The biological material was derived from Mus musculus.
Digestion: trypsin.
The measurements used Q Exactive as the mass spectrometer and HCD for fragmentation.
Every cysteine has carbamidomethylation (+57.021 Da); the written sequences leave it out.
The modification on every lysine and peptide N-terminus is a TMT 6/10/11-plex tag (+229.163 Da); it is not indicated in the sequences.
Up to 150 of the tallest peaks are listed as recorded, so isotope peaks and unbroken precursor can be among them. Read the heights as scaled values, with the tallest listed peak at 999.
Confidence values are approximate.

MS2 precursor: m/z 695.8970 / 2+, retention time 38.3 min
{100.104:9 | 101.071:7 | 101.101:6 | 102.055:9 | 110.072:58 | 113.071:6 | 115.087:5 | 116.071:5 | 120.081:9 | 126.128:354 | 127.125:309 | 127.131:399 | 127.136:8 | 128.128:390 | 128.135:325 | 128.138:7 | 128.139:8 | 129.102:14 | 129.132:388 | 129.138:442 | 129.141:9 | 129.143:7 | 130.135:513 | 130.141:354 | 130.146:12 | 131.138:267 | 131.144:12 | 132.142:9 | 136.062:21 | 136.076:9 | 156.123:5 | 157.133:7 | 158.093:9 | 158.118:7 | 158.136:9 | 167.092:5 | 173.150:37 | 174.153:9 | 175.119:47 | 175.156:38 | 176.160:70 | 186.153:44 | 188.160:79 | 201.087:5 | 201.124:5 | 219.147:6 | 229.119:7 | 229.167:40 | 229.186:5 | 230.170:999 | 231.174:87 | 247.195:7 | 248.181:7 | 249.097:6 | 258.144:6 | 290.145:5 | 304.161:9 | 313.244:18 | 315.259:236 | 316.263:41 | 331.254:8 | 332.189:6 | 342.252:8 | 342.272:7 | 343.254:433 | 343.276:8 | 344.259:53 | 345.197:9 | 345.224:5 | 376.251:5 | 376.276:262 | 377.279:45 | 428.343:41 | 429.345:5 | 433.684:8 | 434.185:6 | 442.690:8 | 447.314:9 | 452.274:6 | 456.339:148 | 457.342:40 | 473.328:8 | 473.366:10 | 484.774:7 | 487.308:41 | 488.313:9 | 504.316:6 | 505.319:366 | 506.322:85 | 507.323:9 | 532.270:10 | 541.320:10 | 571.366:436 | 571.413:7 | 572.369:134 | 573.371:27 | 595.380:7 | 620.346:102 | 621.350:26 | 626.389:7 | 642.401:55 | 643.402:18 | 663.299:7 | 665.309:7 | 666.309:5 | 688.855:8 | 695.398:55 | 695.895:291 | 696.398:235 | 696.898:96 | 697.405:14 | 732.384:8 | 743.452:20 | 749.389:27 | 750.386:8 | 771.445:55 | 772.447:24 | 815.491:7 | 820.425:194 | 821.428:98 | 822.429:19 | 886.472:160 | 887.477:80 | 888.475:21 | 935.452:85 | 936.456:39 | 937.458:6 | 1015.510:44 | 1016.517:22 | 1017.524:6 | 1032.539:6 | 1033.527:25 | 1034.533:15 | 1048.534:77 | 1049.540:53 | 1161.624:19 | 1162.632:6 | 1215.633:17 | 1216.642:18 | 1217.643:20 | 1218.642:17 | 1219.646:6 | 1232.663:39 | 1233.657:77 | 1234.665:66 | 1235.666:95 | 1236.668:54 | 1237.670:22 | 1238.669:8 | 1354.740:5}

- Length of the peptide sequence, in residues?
  It contains 8 residues.

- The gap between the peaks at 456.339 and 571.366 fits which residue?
  Delta = 115.027; match: aspartate (D) (residue mass 115.027).

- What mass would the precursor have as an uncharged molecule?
  Taking the proton mass 1.00728 off the m/z and then multiplying by 2 gives 1389.779 Da.

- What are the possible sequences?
  #1 LIDAEDEK - 99%

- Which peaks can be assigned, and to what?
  [(230.170, "tag ion"), (130.135, "tag reporter"), (129.138, "tag reporter"), (571.366, "b3"), (343.254, "b1"), (127.131, "tag reporter"), (128.128, "tag reporter"), (129.132, "tag reporter"), (505.319, "y2"), (126.128, "tag reporter"), (130.141, "tag reporter"), (128.135, "tag reporter"), (127.125, "tag reporter"), (695.895, "p 2+"), (131.138, "tag reporter"), (376.276, "y1"), (315.259, "a1"), (696.398, "p 2+ 13C"), (820.425, "y5"), (886.472, "b6"), (456.339, "b2"), (572.369, "b3 13C"), (620.346, "y3"), (821.428, "y5 13C"), (696.898, "p 2+ 13C2"), (231.174, "tag ion 13C"), (506.322, "y2 13C"), (935.452, "y6"), (887.477, "b6 13C"), (1048.534, "y7"), (642.401, "b4"), (771.445, "b5"), (1049.540, "y7 13C"), (344.259, "b1 13C"), (377.279, "y1 13C"), (1015.510, "b7"), (487.308, "y2-H2O"), (316.263, "a1 13C"), (428.343, "a2"), (457.342, "b2 13C"), (936.456, "y6 13C"), (573.371, "b3 13C2"), (749.389, "y4"), (621.350, "y3 13C"), (772.447, "b5 13C"), (1016.517, "b7 13C"), (888.475, "b6 13C2"), (743.452, "a5"), (822.429, "y5 13C2"), (643.402, "b4 13C"), (697.405, "p 2+ 13C3"), (130.146, "tag reporter"), (131.144, "tag reporter"), (507.323, "y2 13C2"), (102.055, "immonium E"), (132.142, "tag reporter 13C"), (488.313, "y2-H2O 13C"), (129.141, "tag reporter"), (750.386, "y4 13C"), (127.136, "tag reporter"), (128.139, "tag reporter"), (129.143, "tag reporter"), (128.138, "tag reporter"), (229.119, "int ID"), (1017.524, "b7 13C2"), (937.458, "y6 13C2"), (201.087, "int AE"), (201.124, "int ID-CO"), (429.345, "a2 13C")]

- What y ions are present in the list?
  y1, y2, y3, y4, y5, y6 and y7.

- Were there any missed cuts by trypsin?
  None present.